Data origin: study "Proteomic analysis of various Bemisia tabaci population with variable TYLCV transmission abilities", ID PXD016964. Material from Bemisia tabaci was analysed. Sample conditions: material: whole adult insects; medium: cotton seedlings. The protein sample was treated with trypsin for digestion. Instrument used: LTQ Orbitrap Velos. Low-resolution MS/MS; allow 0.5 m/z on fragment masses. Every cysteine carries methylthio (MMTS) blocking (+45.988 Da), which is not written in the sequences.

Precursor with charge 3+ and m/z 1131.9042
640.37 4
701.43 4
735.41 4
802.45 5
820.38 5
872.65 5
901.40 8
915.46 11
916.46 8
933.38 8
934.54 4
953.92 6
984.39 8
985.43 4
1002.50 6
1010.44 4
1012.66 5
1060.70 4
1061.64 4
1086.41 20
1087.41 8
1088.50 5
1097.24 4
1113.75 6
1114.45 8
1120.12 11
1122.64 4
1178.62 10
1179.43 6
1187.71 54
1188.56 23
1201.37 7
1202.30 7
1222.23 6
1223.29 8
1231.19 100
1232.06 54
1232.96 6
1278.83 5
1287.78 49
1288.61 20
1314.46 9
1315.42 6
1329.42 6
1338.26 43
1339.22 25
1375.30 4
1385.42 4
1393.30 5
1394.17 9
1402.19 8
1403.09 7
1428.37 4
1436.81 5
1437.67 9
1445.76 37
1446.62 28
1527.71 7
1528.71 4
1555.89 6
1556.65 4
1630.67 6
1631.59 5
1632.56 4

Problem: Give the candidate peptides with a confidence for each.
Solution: IGLGYSQTISPGVTIYLSTQLDGQNFNQGGHK
Estimated probability: 99%
Alternatives: nothing close

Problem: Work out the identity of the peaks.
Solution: 640.37 y6+, 820.38 b8+, 901.40 y8+, 915.46 b9-H2O+, 933.38 b9+, 934.54 b9+ isotope, 953.92 y17++, 1010.44 y18++, 1086.41 y10+, 1087.41 y10+ isotope, 1097.24 b21++, 1178.62 y22-H2O++, 1187.71 y22++, 1201.37 y11+, 1231.19 y23++, 1287.78 y24++, 1314.46 y12+, 1315.42 y12+ isotope, 1338.26 y25++, 1402.19 y26++, 1445.76 y27++, 1630.67 y15+, 1631.59 y15+ isotope